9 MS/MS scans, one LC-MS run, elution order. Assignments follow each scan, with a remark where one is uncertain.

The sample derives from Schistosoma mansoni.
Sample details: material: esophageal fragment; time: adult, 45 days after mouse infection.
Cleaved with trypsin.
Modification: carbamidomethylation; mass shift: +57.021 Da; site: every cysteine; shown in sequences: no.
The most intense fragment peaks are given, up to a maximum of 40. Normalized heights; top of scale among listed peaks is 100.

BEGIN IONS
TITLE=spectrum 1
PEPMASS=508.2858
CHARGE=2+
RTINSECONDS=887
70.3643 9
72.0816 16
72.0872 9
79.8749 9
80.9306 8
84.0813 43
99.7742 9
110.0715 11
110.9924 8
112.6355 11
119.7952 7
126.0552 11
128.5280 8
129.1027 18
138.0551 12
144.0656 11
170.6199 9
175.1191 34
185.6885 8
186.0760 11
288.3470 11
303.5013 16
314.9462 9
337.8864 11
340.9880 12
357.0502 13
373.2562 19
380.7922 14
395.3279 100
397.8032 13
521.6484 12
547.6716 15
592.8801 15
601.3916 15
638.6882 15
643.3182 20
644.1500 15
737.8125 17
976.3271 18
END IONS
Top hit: KNREDVVR, very low, 35%
Precursor neutral mass: 1014.557 Da
Assignments:
72.0816 immonium V
84.0813 immonium K-NH3
175.1191 y1
373.2562 y3
643.3182 b5

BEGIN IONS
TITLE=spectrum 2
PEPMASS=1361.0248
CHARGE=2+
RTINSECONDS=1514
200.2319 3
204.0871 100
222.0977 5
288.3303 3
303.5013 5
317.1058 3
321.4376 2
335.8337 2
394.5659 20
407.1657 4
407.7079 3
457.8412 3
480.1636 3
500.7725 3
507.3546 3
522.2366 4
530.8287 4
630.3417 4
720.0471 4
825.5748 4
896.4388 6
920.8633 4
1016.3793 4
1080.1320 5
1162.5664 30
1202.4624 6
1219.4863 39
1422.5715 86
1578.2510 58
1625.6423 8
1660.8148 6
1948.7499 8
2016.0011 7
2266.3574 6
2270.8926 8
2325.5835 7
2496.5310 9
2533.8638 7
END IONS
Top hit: none found
Precursor neutral mass: 2720.035 Da

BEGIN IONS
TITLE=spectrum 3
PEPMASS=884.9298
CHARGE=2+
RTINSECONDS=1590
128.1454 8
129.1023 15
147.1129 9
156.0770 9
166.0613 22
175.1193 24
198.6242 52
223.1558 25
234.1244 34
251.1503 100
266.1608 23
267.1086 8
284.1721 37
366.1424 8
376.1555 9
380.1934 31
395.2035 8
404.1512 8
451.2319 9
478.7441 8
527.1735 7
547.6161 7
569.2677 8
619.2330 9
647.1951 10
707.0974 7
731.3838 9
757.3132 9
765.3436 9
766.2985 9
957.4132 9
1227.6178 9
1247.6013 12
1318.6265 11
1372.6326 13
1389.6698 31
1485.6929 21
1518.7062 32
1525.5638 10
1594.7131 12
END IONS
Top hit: no reliable match
Precursor neutral mass: 1767.845 Da

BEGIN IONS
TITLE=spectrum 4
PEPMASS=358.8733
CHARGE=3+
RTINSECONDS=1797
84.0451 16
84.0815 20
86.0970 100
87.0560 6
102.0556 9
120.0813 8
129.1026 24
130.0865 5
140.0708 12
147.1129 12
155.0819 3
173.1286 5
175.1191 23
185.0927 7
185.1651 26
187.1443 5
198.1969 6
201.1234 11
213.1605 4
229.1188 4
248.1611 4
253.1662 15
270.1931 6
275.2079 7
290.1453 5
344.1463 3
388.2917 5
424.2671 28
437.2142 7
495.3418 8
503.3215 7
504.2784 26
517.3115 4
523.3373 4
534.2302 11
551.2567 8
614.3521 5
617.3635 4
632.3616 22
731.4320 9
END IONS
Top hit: ETLVEDIKK, very high, 98%
Calculated mass: 1073.5968 Da; Matched intensity: 49%; Precursor neutral mass: 1073.598 Da
Assignments:
84.0451 immonium E-H2O
84.0815 immonium K-NH3
86.0970 immonium L/I
102.0556 a1
129.1026 y1-H2O
130.0865 y1-NH3
147.1129 y1
275.2079 y2
344.1463 internal-VED
388.2917 y3
503.3215 y4
614.3521 y5-H2O
632.3616 y5
731.4320 y6

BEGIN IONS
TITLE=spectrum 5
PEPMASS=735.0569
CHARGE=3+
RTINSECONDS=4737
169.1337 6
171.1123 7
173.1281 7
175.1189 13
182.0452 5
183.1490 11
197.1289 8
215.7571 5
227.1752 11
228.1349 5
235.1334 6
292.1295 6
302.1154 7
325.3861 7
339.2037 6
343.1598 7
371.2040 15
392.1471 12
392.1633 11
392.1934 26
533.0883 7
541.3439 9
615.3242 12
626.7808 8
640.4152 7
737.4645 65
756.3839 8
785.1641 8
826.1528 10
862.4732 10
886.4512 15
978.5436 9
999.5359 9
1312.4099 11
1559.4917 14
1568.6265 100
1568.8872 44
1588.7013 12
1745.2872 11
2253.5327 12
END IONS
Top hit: no reliable match
Precursor neutral mass: 2202.149 Da

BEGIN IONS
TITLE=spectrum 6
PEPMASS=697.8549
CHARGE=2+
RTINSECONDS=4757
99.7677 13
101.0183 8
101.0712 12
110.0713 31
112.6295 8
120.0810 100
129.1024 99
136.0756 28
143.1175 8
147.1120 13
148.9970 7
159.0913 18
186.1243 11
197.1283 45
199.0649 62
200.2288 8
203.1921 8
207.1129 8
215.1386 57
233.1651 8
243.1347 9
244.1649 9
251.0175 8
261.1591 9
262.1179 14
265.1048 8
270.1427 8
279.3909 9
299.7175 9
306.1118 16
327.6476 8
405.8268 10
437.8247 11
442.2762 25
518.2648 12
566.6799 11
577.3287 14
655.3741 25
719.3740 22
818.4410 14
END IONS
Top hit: no reliable match
Precursor neutral mass: 1393.695 Da

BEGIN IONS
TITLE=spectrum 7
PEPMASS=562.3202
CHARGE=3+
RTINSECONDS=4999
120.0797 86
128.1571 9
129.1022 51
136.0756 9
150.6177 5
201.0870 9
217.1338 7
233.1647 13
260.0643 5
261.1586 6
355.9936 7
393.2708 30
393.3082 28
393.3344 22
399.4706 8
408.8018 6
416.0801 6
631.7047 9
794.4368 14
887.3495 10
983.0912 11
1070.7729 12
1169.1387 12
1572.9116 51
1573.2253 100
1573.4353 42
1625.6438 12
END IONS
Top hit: no reliable match
Precursor neutral mass: 1683.939 Da

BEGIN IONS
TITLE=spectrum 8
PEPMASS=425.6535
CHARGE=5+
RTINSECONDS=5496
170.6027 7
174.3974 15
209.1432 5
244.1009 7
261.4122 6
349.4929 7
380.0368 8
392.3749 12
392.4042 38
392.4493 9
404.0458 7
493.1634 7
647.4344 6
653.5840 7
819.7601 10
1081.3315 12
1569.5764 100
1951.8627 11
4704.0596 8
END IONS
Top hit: CLGGPPPTTRITLLFLIVR, very low, 30%
Precursor neutral mass: 2123.231 Da
Assignments:
647.4344 y5

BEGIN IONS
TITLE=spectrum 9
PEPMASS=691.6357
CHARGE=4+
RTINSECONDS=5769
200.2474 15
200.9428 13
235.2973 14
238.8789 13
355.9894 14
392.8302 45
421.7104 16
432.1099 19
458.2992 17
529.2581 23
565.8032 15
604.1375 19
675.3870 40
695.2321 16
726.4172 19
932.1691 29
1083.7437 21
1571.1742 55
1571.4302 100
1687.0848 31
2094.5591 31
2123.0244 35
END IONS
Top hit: no peptide assigned
Precursor neutral mass: 2762.514 Da